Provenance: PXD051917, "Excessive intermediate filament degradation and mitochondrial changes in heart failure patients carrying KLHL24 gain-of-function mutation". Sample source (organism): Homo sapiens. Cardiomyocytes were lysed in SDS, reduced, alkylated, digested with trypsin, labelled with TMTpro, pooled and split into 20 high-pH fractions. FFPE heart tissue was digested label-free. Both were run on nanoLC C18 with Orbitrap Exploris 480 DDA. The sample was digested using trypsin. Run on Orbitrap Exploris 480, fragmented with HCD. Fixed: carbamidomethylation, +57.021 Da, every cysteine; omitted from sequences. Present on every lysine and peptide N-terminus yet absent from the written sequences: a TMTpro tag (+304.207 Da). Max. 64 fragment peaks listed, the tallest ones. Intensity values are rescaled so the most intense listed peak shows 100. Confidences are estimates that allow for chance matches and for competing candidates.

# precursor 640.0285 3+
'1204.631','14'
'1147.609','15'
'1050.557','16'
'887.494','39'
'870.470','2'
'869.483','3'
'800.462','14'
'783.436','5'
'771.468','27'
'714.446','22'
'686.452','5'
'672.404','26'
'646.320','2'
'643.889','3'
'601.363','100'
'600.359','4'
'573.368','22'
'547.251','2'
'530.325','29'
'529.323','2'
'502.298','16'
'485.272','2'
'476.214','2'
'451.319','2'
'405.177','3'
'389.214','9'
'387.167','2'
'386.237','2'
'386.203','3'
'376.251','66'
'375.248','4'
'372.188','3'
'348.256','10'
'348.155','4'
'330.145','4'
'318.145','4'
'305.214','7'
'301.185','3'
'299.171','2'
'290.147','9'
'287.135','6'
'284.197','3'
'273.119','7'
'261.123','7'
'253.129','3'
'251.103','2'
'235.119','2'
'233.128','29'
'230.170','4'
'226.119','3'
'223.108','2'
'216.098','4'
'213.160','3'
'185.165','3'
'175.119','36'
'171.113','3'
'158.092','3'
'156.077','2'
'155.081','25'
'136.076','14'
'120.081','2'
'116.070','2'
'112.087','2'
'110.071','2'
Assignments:
112.087  Imm-R-NH3
136.076  Imm-Y
155.081  internal PG
158.092  y1-NH3+
171.113  internal IG
175.119  y1+
185.165  internal VL-CO
213.160  internal VL
216.098  internal SQ
223.108  internal YS-CO
226.119  internal PGA
233.128  internal PY-CO
251.103  internal YS
261.123  internal PY
273.119  y2-NH3+
284.197  internal AVL
287.135  internal SQA
290.147  y2+
299.171  internal QAV
301.185  y5++
305.214  tag ion
318.145  internal GPY
330.145  internal PYS-H2O
348.155  internal PYS
348.256  a1+
372.188  y3-NH3+
376.251  b1+
386.203  internal SQAV
389.214  y3+
405.177  internal GPYS
476.214  internal PYSQ
485.272  y4-NH3+
502.298  y4+
530.325  b3+
547.251  internal PYSQA
573.368  a4+
601.363  b4+
646.320  internal PYSQAV
672.404  y6+
686.452  a5+
714.446  b5+
771.468  b6+
783.436  y7-NH3+
800.462  y7+
869.483  y8-H2O+
870.470  y8-NH3+
887.494  y8+
1050.557  y9+
1147.609  y10+
1204.631  y11+
Top hit: APGAIGPYSQAVLVDR
How sure: 99%
Modified residues: only the fixed ones | Chemical formula: C80[13C]7H141N21[15N]2O25 | Calculated mass: 1917.0645 Da | Error: -0.4 ppm | Intensity explained: 95% | Protein match: 2-iminobutanoate/2-iminopropanoate deaminase (RIDA, P52758) | Position in protein: 14-29 | Organism: Homo sapiens | Order not shown by the fragments: P2-G3